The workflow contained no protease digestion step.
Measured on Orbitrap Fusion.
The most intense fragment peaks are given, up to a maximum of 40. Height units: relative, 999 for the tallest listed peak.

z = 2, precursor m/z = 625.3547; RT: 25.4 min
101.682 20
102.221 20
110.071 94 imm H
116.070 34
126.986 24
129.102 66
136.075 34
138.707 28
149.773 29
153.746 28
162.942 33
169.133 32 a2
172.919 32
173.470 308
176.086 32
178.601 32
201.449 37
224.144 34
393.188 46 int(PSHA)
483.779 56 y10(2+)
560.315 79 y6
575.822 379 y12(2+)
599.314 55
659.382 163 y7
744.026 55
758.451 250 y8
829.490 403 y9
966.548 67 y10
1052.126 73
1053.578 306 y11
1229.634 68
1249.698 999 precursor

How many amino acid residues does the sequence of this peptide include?
13 residues long.

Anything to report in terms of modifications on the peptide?
No, none to report.

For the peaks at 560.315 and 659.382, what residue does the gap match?
The residue matching the gap of 99.067 is valine (V), residue mass 99.068.

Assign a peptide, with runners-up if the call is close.
VPSHAVVARTVGG
How sure: confident, 99%

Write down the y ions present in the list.
y6, y7, y8, y9, y10, y11 and y12.